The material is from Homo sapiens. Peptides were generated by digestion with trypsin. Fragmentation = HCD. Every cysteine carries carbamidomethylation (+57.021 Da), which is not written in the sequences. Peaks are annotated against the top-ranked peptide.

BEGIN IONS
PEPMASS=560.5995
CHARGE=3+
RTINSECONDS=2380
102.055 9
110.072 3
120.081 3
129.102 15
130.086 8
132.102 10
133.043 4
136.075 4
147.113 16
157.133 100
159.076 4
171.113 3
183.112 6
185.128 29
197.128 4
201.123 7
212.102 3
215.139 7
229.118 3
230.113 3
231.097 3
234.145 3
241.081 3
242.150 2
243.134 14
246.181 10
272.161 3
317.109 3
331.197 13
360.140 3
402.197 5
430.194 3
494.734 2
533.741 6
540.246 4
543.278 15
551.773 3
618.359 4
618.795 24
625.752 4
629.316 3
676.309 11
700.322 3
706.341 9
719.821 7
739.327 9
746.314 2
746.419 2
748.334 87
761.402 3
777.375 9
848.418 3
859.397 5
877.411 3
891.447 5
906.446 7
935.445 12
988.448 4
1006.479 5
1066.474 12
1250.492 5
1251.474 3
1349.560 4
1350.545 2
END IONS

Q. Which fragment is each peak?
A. {"102.055": "immonium E", "129.102": "y1-H2O+", "130.086": "y1-NH3+", "133.043": "immonium C(cam)", "147.113": "y1+", "157.133": "a2+", "171.113": "int IG", "185.128": "b2+", "201.123": "int EV-CO", "229.118": "int EV", "242.150": "b3+", "246.181": "y2+", "317.109": "int GSDG", "533.741": "y8++", "618.359": "y5+", "618.795": "y10++", "676.309": "y11++", "719.821": "y12++", "739.327": "y13-H2O++", "746.419": "y6+", "748.334": "y13++", "906.446": "y7+", "1066.474": "y8+"}

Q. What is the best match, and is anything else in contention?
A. AIGSDGLCCQSREVK [0.99]

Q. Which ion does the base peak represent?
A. It is a2+ at m/z 157.133: the first 2 residues (AI), charge 1+, minus CO.

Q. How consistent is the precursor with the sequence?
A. Calculated m/z 560.5995 implies an error of 0.0 ppm.